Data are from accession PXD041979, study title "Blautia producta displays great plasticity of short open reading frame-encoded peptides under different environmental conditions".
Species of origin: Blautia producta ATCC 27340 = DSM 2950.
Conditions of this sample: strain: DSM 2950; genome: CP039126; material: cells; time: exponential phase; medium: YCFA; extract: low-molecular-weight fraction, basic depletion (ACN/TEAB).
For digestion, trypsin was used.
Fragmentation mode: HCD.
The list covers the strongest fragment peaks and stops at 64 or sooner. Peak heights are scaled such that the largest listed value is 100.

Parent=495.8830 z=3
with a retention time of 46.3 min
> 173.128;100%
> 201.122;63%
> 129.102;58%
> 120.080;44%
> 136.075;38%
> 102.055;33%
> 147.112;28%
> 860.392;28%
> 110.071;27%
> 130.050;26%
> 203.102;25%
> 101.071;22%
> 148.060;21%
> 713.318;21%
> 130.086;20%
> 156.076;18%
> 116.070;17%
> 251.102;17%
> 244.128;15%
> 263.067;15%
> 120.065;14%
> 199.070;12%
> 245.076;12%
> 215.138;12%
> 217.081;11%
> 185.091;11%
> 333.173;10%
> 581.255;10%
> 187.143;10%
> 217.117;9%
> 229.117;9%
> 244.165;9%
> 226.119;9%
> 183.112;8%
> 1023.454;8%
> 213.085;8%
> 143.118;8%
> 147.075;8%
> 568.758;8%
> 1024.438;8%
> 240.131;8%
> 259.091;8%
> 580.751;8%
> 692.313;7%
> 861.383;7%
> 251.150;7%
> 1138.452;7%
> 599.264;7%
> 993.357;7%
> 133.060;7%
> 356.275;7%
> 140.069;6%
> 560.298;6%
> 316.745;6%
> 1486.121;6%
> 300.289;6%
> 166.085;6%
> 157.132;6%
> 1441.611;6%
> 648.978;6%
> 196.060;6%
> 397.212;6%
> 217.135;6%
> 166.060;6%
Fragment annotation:
ion	m/z
y1 +K	147.112
y3 +AD	333.173
y5 +EH	599.264
y6 +N	713.318
y7 +F	860.392
y8 +Y	1023.454
y9 +D	1138.452
b2 +TV	201.122
y1-H2O	129.102
y1-NH3	130.086
y2-H2O	244.128
y5-H2O	581.255
b2-H2O	183.112
a2	173.128
M(ox)D internal	263.067
Imm-E	102.055
Imm-H	110.071
Imm-F	120.080
Imm-Y	136.075
Candidate peptides: {"TVM(ox)DYFNEHADK": 0.99}
Molecular formula: C64H92N16O23S | Precursor mass error: +2.0 ppm | Matched intensity: 55% | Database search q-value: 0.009 | Protein's organism: Blautia producta | Observed mass: 1484.627 Da | Order taken from the database: T1-V2, E8-H9, A10-D11